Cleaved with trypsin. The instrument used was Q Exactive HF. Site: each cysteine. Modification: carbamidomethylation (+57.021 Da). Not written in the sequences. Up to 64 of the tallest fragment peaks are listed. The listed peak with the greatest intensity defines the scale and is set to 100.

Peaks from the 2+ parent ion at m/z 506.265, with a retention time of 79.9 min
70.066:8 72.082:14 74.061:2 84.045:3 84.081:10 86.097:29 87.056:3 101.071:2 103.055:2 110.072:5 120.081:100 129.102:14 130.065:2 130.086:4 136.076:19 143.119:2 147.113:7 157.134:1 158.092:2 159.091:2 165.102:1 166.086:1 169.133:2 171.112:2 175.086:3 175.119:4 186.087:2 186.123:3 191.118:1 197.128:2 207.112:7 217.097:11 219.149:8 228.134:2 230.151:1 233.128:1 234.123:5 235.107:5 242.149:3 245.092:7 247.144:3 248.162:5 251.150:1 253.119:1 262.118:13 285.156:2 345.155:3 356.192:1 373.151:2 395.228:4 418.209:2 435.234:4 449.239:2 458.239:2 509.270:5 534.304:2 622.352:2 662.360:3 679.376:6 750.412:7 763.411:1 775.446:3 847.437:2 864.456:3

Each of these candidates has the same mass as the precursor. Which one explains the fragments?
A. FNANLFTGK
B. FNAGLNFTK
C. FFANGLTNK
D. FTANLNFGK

Best fit: B
The b and y ion matches total 5 for A, 9 for B, 2 for C and 4 for D.

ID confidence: very strong, 99%
Annotation: imm T (74.061); imm K-17 (84.081); imm L/I (86.097); imm N (87.056); imm F (120.081); y1-18 (129.102); y1-17 (130.086); internal-GL-28 (143.119); y1 (147.113); internal-NA-28 (158.092); internal-GL (171.112); internal-NA (186.087); internal-LN (228.134); y2-18 (230.151); a2 (234.123); internal-AGL (242.149); b2-17 (245.092); y2 (248.162); b2 (262.118); internal-GLN (285.156); internal-NAGL (356.192); b4-17 (373.151); y3 (395.228); y4 (509.270); y5 (622.352); y6 (679.376); y7 (750.412); y8-17 (847.437); y8 (864.456)
Apparently also in the isolation window: YALQVPYR, charge 2, m/z 505.28; its peaks: y1 (175.119); b2 (235.107); y3 (435.234); y4 (534.304); y5 (662.360); y6 (775.446)